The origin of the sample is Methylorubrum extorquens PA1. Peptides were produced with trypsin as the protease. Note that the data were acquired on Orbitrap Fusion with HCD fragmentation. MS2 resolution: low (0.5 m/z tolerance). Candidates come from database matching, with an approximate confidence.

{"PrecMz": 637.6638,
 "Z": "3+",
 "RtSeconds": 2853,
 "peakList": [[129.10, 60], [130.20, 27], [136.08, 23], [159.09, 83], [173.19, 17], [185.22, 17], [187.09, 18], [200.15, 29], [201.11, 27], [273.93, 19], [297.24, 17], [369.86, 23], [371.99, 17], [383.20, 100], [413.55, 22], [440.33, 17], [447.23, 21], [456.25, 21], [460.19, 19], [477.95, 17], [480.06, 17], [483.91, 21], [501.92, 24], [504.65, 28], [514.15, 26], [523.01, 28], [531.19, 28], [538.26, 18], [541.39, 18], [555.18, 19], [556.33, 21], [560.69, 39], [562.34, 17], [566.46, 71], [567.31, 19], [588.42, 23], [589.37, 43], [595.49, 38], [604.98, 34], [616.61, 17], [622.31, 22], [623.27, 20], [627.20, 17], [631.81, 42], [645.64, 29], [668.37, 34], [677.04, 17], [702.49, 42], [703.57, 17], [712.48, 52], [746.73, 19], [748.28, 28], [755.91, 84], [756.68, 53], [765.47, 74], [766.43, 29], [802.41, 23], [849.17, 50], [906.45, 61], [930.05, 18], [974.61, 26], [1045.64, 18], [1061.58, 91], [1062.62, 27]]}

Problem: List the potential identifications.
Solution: VDWSAYKPAKPSFTGTR, probability 0.99

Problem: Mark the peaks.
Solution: 1061.58 is y10 | 755.91 is y14^2+ | 159.09 is immonium W | 765.47 is y7 | 566.46 is y15^3+ | 906.45 is y16^2+ | 712.48 is y13^2+ | 849.17 is y15^2+ | 631.81 is p-H2O^3+ | 595.49 is y11^2+ | 668.37 is y6 | 604.98 is y16^3+ | 766.43 is y7 iso1 | 531.19 is y10^2+ or a5 | 504.65 is y14^3+ | 1062.62 is y10 iso1 | 136.08 is immonium Y | 622.31 is b11^2+ | 447.23 is y8^2+ | 187.09 is a2 | 677.04 is y12^2+